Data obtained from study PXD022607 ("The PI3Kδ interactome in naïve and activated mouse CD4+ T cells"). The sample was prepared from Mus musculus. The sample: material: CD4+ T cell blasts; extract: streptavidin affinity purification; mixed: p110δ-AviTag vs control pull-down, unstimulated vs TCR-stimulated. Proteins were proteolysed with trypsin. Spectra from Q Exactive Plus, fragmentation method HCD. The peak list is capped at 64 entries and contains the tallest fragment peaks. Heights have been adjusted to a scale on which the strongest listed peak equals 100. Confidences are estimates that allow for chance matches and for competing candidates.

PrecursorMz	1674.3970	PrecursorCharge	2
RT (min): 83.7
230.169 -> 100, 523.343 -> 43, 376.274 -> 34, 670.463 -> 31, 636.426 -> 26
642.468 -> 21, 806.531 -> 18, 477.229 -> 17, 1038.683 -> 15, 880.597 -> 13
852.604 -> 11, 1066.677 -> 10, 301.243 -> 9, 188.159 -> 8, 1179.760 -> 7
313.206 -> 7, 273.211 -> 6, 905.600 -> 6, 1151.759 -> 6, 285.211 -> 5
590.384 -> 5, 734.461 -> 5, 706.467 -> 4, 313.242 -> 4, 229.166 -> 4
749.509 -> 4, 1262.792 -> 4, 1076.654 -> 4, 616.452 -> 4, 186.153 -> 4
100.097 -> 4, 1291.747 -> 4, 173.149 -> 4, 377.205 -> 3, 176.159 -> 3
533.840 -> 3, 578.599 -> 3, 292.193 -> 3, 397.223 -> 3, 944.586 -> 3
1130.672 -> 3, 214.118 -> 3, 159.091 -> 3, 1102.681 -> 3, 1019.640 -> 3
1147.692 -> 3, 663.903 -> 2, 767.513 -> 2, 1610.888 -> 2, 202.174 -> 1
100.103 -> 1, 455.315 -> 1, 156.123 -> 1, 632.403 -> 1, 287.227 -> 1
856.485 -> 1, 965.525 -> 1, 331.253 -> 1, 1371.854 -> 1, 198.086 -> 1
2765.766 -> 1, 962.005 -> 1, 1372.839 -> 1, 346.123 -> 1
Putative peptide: (tmt)-M(ox)K(tmt)PLWIM(ox)YSSEEAGSAGNVGIIFK(tmt) (prob. 0.99)
Modifications: a TMT 6/10/11-plex tag on the N-terminus, oxidation on M1, a TMT 6/10/11-plex tag on K2, oxidation on M7 and a TMT 6/10/11-plex tag on K24; Molecular formula: C144[13C]12H246N31[15N]3O42S2; Share of listed intensity explained: 66%; Backbone bonds with an ion: 14 of 23; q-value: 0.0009; Neutral mass: 3346.779 Da; Residues whose order the peaks leave open: P3-L4, I6-A13, G14-S15
Assignments: immonium W at 159.09, whole tag at 230.17, int. SEE at 346.12, y1 at 376.27, b1 at 377.21, int. PLW at 397.22, y2 at 523.34, y3 at 636.43, b2-CH4SO at 670.46, a2 at 706.47, b2 at 734.46, y4 at 749.51, b3-CH4SO at 767.51, y5 at 806.53, b4-CH4SO at 880.60, y6 at 905.60, b4 at 944.59, y7 at 1019.64, b5-CH4SO at 1066.68, y8 at 1076.65, a5 at 1102.68, b5 at 1130.67, y9 at 1147.69, b6-CH4SO at 1179.76, y11 at 1291.75